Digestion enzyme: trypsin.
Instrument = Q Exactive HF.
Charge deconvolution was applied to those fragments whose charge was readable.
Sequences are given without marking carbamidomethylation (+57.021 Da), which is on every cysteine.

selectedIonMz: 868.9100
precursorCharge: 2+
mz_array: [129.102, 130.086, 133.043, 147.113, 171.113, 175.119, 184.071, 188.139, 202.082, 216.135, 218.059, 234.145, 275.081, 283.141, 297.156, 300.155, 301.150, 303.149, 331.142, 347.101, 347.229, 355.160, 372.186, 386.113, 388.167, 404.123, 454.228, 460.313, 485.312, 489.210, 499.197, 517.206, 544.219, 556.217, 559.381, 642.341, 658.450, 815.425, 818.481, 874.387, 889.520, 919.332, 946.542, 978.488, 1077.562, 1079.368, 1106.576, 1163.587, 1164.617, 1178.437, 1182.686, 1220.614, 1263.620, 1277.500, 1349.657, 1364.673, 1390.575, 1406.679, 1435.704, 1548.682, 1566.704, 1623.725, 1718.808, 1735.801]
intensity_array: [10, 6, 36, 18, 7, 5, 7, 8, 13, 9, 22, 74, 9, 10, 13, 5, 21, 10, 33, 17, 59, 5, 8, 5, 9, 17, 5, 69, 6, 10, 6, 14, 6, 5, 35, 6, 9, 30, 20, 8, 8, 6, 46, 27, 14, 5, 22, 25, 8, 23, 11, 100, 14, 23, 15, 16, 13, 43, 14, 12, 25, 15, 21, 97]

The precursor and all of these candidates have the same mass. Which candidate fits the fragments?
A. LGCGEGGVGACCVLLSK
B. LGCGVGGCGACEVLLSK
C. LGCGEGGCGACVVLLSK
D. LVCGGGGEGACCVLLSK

Best fit: C
b and y ions with a match: 19 for A, 15 for B, 25 for C and 9 for D.

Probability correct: 99%
Ions assigned:
y1	147.113
y2	234.145
y3	347.229
y4	460.313
y5	559.381
y6	658.450
y7	818.481
y8	889.520
y9	946.542
y10	1106.576
y11	1163.587
y12	1220.614
y13	1349.657
y14	1406.679
y15	1566.704
y16	1623.725
b2	171.113
b3	331.142
b4	388.167
b5	517.206
b10	919.332
b11	1079.368
b12	1178.437
b13	1277.500
b14	1390.575
y1-H2O	129.102
y1-NH3	130.086
y2-H2O	216.135
y15-H2O	1548.682
b5-H2O	499.197
b6-H2O	556.217
a3	303.149
a5	489.210
internal GC	218.059
internal GCG	275.081
internal CGE	347.101
internal GCGE	404.123
imm. C(cam)	133.043